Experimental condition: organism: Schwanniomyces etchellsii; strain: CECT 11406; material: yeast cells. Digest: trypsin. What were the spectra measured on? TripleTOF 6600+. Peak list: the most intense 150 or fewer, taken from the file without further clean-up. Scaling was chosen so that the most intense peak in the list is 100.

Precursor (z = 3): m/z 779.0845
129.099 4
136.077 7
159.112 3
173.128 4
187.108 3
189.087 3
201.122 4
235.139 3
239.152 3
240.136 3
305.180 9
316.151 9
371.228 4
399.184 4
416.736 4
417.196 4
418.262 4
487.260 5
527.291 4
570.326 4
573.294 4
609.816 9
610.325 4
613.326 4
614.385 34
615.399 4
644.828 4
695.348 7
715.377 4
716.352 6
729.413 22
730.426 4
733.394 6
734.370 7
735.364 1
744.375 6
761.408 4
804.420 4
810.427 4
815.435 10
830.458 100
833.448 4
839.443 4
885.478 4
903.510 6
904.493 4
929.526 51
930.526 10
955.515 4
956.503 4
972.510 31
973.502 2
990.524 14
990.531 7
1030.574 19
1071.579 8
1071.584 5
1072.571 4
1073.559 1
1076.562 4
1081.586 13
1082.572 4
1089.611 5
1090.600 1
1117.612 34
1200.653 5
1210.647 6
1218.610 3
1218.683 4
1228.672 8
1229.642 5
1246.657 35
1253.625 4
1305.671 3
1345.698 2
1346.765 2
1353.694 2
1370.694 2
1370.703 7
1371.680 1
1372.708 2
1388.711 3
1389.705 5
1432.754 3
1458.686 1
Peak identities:
  305.180 y3 +SAK
  418.262 y4 +L
  614.385 y6 +PV
  729.413 y7 +D
  830.458 y8 +T
  929.526 y9 +V
  1030.574 y10 +T
  1117.612 y11 +S
  1246.657 y12 +E
  1345.698 y13 +V
  1432.754 y14 +S
  570.326 b5
  733.394 b6 +Y
  416.736 b7^2 +V
  903.510 b8 +A
  990.524 b9 +S
  1089.611 b10 +V
  1218.610 b11 +E
  609.816 b11^2
  1305.671 b12 +S
  201.122 y2-NH3
  1229.642 y12-NH3
  239.152 b2-H2O
  240.136 b2-NH3
  715.377 b6-H2O
  716.352 b6-NH3
  815.435 b7-NH3
  885.478 b8-H2O
  972.510 b9-H2O
  973.502 b9-NH3
  487.260 b9-NH3^2
  1071.584 b10-H2O
  644.828 b12-NH3^2
  1388.711 b13-H2O
  1389.705 b13-NH3
  695.348 b13-NH3^2
  744.375 b14-H2O^2
  159.112 int SV-CO
  187.108 int SV
  189.087 int ST
  316.151 int SVE
  371.228 int KLE
  417.196 int VEST
  136.077 immonium Y
  930.526 y9 13C
Candidate sequences:
#1 QKLEAYVASVESTVTDPVLSAK 99%
Calculated monoisotopic mass: 2334.2319 Da | Error: -0.1 ppm | Explained intensity: 76% | Bonds covered: 14 of 21 | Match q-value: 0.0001